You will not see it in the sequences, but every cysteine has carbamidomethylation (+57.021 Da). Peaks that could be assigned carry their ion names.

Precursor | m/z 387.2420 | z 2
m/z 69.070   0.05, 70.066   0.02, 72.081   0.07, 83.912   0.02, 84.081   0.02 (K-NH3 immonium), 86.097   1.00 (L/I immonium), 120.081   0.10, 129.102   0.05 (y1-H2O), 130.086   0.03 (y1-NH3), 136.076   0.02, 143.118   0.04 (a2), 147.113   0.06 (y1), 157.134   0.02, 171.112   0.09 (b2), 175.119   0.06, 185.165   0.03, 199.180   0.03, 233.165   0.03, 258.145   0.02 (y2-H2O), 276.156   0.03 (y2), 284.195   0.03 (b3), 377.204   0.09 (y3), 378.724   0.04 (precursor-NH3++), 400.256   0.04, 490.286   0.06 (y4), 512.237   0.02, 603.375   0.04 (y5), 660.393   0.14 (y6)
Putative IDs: {"IGIITEK": 0.99}
Monoisotopic mass: 772.4695 Da
Explained intensity: 77%
Bonds covered: 6 of 6
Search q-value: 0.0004
Source protein: proteasome endopeptidase complex (PSYICH_LOCUS2447, A0A9P0CIE5)
Residues: 201-207
Taxon: Psylliodes chrysocephalus
Observed mass: 772.469 Da
Stretches of unproven order: none

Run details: The sample was sourced from Psylliodes chrysocephalus. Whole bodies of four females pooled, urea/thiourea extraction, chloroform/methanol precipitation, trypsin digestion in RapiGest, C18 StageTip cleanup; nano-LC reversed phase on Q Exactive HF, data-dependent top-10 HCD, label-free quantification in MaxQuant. Experimental condition: material: whole body, adult females (pool of 4). Digested with trypsin. Tandem mass spectra were obtained by HCD.